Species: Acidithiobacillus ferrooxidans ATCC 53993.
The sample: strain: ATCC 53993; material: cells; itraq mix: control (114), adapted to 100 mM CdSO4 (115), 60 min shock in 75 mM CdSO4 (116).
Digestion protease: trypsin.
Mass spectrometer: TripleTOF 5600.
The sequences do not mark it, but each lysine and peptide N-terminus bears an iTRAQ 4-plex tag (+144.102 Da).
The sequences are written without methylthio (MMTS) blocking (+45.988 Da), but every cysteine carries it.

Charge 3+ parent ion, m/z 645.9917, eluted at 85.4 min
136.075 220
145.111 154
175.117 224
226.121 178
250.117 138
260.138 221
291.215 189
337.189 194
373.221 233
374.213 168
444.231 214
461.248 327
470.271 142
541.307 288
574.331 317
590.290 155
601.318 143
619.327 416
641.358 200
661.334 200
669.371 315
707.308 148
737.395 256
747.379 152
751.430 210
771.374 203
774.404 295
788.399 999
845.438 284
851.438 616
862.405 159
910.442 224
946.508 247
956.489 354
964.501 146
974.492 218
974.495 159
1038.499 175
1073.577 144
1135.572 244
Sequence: DLPAQM[Oxidation]PLYQPSPYR
Match confidence: toss-up
Next best: DLPAQMPQYQPSPYR with an M+1 precursor (toss-up)
The fragments do not clearly separate these candidates.
Observed mass: 1934.953 Da
Labelled peaks for the first candidate: 136.075 immonium Y, 175.117 y(1), 260.138 b(1), 373.221 b(2), 470.271 b(3), 541.307 b(4), 601.318 y(5)-H2O, 619.327 y(5), 669.371 b(5), 747.379 y(6), 910.442 y(7)